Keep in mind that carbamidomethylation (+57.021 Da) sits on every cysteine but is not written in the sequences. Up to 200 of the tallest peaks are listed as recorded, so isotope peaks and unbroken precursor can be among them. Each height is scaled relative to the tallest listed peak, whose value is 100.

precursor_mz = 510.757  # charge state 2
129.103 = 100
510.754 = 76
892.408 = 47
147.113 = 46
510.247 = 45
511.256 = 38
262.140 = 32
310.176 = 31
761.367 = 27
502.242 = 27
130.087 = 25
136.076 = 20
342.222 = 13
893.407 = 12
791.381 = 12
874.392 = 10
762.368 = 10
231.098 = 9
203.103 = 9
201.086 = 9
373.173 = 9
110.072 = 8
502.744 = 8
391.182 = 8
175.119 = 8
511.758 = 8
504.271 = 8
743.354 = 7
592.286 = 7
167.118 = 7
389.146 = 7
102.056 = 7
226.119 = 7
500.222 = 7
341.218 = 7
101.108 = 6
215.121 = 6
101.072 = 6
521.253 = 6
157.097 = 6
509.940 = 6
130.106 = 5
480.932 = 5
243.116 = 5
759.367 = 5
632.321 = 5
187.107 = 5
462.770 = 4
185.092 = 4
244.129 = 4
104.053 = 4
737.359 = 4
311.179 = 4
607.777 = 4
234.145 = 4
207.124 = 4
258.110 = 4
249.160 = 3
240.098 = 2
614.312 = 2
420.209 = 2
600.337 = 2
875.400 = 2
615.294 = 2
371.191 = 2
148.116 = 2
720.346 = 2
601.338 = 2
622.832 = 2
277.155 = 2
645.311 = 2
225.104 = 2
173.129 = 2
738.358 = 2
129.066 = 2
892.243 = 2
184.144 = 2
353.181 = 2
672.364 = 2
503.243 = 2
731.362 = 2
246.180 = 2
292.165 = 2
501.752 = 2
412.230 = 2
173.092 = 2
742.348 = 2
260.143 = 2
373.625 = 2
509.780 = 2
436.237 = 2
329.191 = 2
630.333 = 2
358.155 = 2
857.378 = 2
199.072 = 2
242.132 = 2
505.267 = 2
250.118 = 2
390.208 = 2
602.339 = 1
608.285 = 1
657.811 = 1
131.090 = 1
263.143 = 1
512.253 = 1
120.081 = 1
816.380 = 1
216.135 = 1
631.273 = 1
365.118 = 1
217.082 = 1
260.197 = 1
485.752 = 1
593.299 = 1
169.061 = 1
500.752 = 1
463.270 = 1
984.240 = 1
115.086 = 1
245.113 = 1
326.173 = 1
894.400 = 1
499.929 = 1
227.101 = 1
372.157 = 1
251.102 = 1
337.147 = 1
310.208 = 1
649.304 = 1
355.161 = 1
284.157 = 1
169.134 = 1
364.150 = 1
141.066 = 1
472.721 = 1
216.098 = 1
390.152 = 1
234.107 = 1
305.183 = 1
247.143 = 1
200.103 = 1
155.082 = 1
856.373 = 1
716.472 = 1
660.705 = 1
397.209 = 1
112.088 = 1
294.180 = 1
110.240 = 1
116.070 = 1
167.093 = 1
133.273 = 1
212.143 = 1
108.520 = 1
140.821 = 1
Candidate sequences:
  KMEQLEDK	very high, 99%
Molecular formula: C42H73N11O16S
Matched intensity: 62%
Bond coverage: 7 of 7
Taxon: Homo sapiens
Neutral mass: 1019.499 Da
What each peak is: 101.072 Q immonium, 101.108 a1, 102.056 E immonium, 104.053 M immonium, 129.103 y1-H2O, 130.087 y1-NH3, 130.106 y1-H2O iso1, 131.090 y1-NH3 iso1, 147.113 y1, 148.116 y1 iso1, 240.098 internal-EQ-H2O, 242.132 b2-H2O, 243.116 b2-NH3, 244.129 y2-H2O, 245.113 y2-NH3, 250.118 b4-H2O^2, 258.110 internal-EQ, 260.143 b2, 262.140 y2, 263.143 y2 iso1, 353.181 internal-EQL-H2O, 371.191 internal-EQL, 372.157 b3-NH3, 373.173 y3-H2O, 389.146 internal-MEQ, 390.152 internal-MEQ iso1, 391.182 y3, 500.222 b4-NH3, 501.752 precursor-H2O^2, 502.242 precursor-NH3^2, 502.744 precursor-NH3^2 iso1, 503.243 precursor-NH3^2 iso2, 504.271 y4, 510.754 precursor^2, 511.256 precursor^2 iso1, 511.758 precursor^2 iso2, 614.312 y5-H2O, 615.294 y5-NH3, 630.333 b5, 632.321 y5, 742.348 b6-NH3, 743.354 y6-H2O, 759.367 b6, 761.367 y6, 762.368 y6 iso1, 857.378 b7-NH3, 874.392 b7, 875.400 b7 iso1, 892.408 y7, 893.407 y7 iso1

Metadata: Source species: Homo sapiens. Sample conditions: material: cell line; strain: TOV112DR. Protease: trypsin. Acquired with HCD fragmentation.